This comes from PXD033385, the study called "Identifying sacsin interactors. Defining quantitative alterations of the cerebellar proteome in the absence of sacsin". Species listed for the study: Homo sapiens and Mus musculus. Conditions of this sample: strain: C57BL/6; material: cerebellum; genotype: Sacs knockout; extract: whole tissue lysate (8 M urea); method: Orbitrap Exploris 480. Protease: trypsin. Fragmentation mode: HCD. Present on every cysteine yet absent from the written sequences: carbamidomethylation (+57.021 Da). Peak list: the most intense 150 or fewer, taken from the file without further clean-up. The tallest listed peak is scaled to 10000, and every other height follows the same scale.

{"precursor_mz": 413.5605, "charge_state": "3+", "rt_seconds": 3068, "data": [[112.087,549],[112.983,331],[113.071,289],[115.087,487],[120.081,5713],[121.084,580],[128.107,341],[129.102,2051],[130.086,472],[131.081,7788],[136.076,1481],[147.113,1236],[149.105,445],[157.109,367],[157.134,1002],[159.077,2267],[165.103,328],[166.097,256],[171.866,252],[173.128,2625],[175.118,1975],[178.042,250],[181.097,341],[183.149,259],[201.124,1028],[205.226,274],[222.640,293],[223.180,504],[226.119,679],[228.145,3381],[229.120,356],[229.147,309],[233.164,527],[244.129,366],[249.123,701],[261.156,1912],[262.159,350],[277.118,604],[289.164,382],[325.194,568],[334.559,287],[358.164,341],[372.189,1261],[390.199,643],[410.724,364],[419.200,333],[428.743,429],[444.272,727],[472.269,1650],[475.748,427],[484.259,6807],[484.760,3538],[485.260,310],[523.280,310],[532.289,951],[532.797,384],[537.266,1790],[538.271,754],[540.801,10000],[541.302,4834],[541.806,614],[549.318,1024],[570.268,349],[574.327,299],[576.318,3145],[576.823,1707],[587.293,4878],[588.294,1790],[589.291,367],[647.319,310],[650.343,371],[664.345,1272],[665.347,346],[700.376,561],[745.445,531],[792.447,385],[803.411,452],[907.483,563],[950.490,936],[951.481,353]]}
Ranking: {"SAIFRDFLNR": "99%"}
Mods: none | Monoisotopic mass: 1237.6568 Da | Share of listed intensity explained: 56% | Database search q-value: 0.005 | Stretches of unproven order: F7-L8
Assigned peaks:
112.087  immonium R-NH3
120.081  immonium F
121.084  immonium F isotope
131.081  a2
157.109  y1-H2O
159.077  b2
175.118  y1
289.164  y2
410.724  y6++
475.748  y7-NH3++
484.259  y7++
484.760  y7++ isotope
485.260  y7++ 2nd isotope
532.289  y4-NH3
540.801  y8++
541.302  y8++ isotope
541.806  y8++ 2nd isotope
549.318  y4
576.318  y9++
576.823  y9++ isotope
647.319  y5-NH3
664.345  y5
665.347  y5 isotope
803.411  y6-NH3